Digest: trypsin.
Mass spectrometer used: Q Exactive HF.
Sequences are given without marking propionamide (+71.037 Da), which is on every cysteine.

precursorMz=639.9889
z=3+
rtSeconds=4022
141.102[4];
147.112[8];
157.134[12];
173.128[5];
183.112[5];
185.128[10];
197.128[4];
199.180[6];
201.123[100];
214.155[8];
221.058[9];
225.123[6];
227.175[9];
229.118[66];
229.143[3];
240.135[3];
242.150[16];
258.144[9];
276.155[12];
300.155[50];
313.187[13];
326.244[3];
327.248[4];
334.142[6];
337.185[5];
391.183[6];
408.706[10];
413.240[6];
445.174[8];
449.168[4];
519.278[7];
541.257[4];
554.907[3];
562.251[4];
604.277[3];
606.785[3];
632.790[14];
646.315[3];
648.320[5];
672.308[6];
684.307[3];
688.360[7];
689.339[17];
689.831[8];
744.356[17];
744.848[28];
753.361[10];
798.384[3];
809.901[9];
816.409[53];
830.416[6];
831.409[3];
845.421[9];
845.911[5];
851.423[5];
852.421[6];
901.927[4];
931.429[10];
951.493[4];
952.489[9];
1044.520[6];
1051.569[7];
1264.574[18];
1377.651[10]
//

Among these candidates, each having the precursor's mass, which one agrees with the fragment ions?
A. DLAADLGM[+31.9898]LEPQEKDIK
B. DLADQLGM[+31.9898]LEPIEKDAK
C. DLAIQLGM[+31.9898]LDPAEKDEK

The answer is C.

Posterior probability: 0.90
Labelled peaks: y1 147.112, internal LA-CO 157.134, internal LA 185.128, a2 201.123, internal IQ-CO 214.155, internal GM[+31.9898] 221.058, b2 229.118, internal IQ 242.150, y2-H2O 258.144, y2 276.155, b3 300.155, internal AIQ 313.187, internal LGM[+31.9898] 334.142, y3 391.183, y7 2+ 408.706, b4 413.240, internal GM[+31.9898]LD 449.168, y4 519.278, y10 2+ 604.277, y11 2+ 632.790, y5 648.320, y12 2+ 689.339, y13-H2O 2+ 744.356, y13-NH3 2+ 744.848, y13 2+ 753.361, y14 2+ 809.901, y7 816.409, y15 2+ 845.421, y8 931.429, y9 1044.520, y11 1264.574, y12 1377.651